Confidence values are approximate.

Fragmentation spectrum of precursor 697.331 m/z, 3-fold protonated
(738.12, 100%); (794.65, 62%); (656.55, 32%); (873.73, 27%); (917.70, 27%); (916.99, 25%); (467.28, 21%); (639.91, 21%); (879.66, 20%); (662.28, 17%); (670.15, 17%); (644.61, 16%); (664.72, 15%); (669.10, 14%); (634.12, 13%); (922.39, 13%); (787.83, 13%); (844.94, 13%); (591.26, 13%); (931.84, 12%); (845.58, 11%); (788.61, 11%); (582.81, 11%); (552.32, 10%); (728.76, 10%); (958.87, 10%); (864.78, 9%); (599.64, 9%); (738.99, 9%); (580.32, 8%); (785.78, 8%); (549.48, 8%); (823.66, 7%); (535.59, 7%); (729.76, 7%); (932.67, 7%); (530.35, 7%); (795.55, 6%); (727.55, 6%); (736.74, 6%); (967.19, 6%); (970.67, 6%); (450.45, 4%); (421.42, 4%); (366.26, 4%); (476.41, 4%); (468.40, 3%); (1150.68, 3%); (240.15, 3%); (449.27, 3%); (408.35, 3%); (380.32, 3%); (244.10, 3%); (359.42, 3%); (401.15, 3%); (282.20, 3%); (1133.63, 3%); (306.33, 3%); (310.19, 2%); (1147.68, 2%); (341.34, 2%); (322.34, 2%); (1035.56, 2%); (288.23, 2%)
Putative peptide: EQSGTIYLQHADEERE(cam)K (very low, 25%); EQSGTIYLQHADEE(cam)REK (very low, 20%); EQSGTIYLQHADE(cam)EREK (very low, 15%); EQSGTIYLQHAD(cam)EEREK (very low, 10%)
These differ only in where the modification sits.
Peaks accounted for, assuming the first: 240.15 -> b2-18, 467.28 -> y7^2, 582.81 -> y14^3, 599.64 -> y9^2, 656.55 -> y10^2, 736.74 -> b13^2, 738.12 -> y11^2, 794.65 -> y12^2, 844.94 -> y13^2, 873.73 -> y14^2, 879.66 -> b15^2, 916.99 -> y15^2

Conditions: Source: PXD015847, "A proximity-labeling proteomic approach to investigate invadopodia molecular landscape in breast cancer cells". Organism(s): Homo sapiens. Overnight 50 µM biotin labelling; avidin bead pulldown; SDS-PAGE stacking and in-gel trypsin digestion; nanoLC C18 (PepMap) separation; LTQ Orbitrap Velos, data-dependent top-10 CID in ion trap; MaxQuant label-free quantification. Conditions of this sample: strain: MDA-MB-231; material: cells; extract: avidin pulldown of biotinylated proteins. The protease here was trypsin. The mass spectrometer was LTQ Orbitrap Velos. Expect fragment mass errors of up to 0.5 m/z.